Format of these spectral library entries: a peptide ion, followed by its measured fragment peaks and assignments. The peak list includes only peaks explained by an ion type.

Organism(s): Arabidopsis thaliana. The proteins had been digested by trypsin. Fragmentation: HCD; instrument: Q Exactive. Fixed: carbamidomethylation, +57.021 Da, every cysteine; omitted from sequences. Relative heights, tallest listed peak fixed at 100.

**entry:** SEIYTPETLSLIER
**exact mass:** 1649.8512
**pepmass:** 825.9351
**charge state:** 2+
136.075 (33) Y immonium
175.119 (12) y1
189.086 (7) a2
217.082 (77) b2
265.119 (10) internal-YT
330.167 (32) b3
617.361 (10) y5
831.495 (11) y7
1057.589 (100) y9
1158.651 (21) y10
1321.705 (34) y11
Estimated confidence: almost certain

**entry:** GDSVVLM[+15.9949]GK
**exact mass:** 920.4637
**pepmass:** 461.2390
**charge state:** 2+
129.102 (23) y1-H2O
145.061 (21) a2
147.113 (15) y1
173.056 (38) b2
187.107 (17) y2-NH3
204.134 (25) y2
213.160 (4) internal-VL
242.077 (29) b3-H2O
260.087 (27) b3
261.128 (10) internal-LM[+15.9949]
268.166 (5) internal-SVV-H2O
282.166 (5) y5++
286.176 (5) internal-SVV
287.171 (33) y3-CH4SO
341.146 (22) b4-H2O
351.169 (47) y3
400.257 (26) y4-CH4SO
464.254 (55) y4
499.323 (70) y5-CH4SO
563.323 (100) y5
598.396 (12) y6-CH4SO
662.392 (13) y6
685.430 (6) y7-CH4SO
749.424 (11) y7
Estimated confidence: almost certain

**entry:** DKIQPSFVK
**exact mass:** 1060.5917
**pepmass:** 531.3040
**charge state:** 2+
120.081 (19) F immonium
129.102 (100) y1-H2O
130.086 (22) y1-NH3
147.113 (42) y1
226.118 (46) b2-H2O
242.149 (5) internal-IQ
244.129 (27) b2
246.181 (6) y2
314.150 (11) internal-PSF-H2O
332.160 (17) internal-PSF
339.204 (20) b3-H2O
357.212 (14) b3
431.230 (17) internal-PSFV
577.334 (61) y5
687.387 (23) y6-H2O
688.367 (34) y6-NH3
818.472 (21) y7
Estimated confidence: almost certain